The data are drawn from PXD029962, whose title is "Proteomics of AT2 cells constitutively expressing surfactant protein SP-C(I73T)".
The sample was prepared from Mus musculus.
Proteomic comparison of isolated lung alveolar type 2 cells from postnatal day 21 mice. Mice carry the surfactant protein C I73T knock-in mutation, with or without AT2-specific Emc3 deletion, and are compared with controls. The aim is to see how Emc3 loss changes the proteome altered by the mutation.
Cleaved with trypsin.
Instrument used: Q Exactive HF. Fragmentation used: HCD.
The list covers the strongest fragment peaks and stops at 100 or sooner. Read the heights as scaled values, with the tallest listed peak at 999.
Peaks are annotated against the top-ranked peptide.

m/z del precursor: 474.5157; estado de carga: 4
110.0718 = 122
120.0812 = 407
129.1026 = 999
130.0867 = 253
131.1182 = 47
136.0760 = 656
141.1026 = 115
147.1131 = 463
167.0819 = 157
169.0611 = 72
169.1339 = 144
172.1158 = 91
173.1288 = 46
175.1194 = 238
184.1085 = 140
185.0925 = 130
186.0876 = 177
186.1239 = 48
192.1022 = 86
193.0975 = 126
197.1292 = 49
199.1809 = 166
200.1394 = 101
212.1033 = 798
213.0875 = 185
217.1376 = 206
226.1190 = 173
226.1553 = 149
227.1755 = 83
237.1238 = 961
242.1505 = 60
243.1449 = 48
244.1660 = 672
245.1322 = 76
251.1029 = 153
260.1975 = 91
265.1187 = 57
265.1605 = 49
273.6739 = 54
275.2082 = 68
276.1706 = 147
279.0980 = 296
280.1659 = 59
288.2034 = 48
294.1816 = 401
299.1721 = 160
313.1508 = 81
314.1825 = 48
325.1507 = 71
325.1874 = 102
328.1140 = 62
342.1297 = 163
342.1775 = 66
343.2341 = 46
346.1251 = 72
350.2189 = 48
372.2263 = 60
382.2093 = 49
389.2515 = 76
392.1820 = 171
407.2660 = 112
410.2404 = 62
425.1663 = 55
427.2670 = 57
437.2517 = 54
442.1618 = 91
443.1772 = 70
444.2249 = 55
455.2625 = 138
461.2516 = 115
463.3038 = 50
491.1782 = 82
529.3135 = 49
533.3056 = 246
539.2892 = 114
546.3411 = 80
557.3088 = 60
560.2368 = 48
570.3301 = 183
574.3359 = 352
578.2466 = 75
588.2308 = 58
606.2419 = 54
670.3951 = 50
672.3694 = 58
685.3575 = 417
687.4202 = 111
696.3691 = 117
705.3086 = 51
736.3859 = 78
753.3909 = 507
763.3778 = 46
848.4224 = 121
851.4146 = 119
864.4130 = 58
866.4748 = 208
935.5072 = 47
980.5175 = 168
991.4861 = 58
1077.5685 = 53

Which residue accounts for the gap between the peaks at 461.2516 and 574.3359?
Delta = 113.0843; match: leucine or isoleucine (L/I) (residue mass 113.0841).

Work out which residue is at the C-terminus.
Lysine, i.e. K.

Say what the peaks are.
147.1131 y1; 275.2082 y2; 389.2515 y3; 533.3056 y5; 696.3691 y6; 753.3909 y7; 866.4748 y8; 980.5175 y9; 1077.5685 y10; 539.2892 y10^2; 276.1706 b2; 461.2516 b4; 574.3359 b5; 687.4202 b6; 129.1026 y1-18; 130.0867 y1-17; 372.2263 y3-17; 444.2249 b4-17; 557.3088 b5-17; 670.3951 b6-17; 546.3411 a5; 299.1721 int. GQI; 314.1825 int. KGQ; 325.1874 int. PNI; 382.2093 int. PNIG; 427.2670 int. KGQI; 120.0812 F immonium; 136.0760 Y immonium

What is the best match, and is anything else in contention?
FKGQILMPNIGYGSNKK, fairly high, 90%

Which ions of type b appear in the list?
b2, b4, b5 and b6.

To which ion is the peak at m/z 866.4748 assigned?
The ion y8 gives the peak at m/z 866.4748; it corresponds to the last 8 residues (IGYGSNKK), charge 1+.